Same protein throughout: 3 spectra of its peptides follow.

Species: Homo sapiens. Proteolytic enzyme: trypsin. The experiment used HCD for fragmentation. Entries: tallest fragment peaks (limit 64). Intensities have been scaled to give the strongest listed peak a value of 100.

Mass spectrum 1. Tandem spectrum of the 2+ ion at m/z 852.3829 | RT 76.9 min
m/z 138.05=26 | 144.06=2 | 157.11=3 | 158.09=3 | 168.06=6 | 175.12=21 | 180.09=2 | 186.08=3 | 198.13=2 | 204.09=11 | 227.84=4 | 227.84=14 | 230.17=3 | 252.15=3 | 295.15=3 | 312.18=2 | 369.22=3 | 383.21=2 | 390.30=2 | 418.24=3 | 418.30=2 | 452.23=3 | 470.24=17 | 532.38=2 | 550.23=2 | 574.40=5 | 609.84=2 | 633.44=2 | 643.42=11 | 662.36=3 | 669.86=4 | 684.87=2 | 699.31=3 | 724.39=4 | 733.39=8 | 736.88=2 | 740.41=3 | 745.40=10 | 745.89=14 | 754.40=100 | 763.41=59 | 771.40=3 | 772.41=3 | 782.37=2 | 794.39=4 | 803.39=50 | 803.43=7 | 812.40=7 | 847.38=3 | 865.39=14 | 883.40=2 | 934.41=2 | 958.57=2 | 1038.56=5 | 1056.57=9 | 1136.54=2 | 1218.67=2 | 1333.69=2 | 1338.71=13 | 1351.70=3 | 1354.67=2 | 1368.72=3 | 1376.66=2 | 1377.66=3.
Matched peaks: 175.12: y1 +R | 312.18: y2 +H | 383.21: y3 +A | 470.24: y4 +S | 699.31: y6 +ND | 418.30: b1 +[TMTpro]-L | 574.40: b2 +R | 157.11: y1-18 | 158.09: y1-17 | 295.15: y2-17 | 452.23: y4-18 | 865.39: y8-98 | 643.42: b3-98 | 1136.54: b7-98 | 390.30: a1 | 803.39: parent-98(2+)
What it could be:
1. [TMTpro]-LRS[Phospho]PS[Phospho]NDSAHR, 95%

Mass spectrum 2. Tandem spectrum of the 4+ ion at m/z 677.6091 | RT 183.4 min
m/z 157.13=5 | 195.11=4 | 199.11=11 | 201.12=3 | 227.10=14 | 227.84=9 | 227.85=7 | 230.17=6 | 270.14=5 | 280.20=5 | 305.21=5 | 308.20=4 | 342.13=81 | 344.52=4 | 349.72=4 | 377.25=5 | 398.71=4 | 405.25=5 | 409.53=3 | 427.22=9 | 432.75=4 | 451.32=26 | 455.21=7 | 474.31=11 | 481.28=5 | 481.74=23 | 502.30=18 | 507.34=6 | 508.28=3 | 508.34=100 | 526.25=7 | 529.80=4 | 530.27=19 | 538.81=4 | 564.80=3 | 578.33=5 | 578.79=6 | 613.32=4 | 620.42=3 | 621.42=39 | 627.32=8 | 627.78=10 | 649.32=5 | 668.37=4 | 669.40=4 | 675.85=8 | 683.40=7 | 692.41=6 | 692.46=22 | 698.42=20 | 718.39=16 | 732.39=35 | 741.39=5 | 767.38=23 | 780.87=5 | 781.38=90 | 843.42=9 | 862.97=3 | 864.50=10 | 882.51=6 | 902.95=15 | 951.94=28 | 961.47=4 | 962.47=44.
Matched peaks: 451.32: y1 +K[TMTpro] | 508.34: y2 +G | 621.42: y3 +L | 692.46: y4 +A | 308.20: b3(2+) +[TMTpro]-GPR | 398.71: b4(2+) +T[Phospho] | 627.78: b8(2+) | 781.38: b11(2+) +PPI | 951.94: b14(2+) +PED | 698.42: b4-98 | 349.72: b4-98(2+) | 962.47: b6-98 | 481.74: b6-98(2+) | 530.27: b7-98(2+) | 578.79: b8-98(2+) | 627.32: b9-98(2+) | 675.85: b10-98(2+) | 732.39: b11-98(2+) | 902.95: b14-98(2+) | 195.11: int. PP | 199.11: int. PE-28 | 227.10: int. PE | 342.13: int. PED | 405.25: int. PPPI | 455.21: int. IPED | 502.30: int. PPPPI | 526.25: int. PEDIA | 649.32: int. PPIPED | 305.21: cleaved tag
What it could be:
1. [TMTpro]-GPRT[Phospho]PS[Phospho]PPPPIPEDIALGK[TMTpro], 99%

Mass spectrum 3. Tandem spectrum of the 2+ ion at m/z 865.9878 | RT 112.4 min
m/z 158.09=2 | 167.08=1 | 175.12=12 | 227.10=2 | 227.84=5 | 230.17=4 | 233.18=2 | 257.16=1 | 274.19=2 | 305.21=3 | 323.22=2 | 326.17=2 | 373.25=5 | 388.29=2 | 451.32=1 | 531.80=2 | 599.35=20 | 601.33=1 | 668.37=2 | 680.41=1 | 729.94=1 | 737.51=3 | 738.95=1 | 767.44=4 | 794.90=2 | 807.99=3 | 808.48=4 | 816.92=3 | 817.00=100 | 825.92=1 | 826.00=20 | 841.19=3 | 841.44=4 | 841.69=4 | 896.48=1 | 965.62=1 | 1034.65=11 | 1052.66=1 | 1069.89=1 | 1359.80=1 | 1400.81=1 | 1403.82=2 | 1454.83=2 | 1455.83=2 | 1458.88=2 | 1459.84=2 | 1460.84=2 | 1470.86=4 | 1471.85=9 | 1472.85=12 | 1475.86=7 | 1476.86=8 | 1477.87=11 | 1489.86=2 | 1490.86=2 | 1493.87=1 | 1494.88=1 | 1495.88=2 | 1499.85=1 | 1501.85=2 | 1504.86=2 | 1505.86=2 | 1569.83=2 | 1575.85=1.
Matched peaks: 175.12: y1 +R | 274.19: y2 +V | 373.25: y3 +V | 599.35: y5 +PE | 737.51: b1 +[TMTpro]-K[TMTpro] | 965.62: b3 +EV | 158.09: y1-17 | 257.16: y2-17 | 668.37: y6-98 | 767.44: y7-98 | 896.48: y8-98 | 1034.65: b4-98 | 1359.80: b7-98 | 680.41: b7-98(2+) | 1458.88: b8-98 | 729.94: b8-98(2+) | 817.00: parent-98(2+) | 227.10: int. PE | 326.17: int. PEV | 305.21: cleaved tag
What it could be:
1. [TMTpro]-K[TMTpro]EVS[Phospho]PEVVR, 99%

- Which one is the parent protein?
  Zinc finger CCCH domain-containing protein 13 (ZC3H13, Q5T200).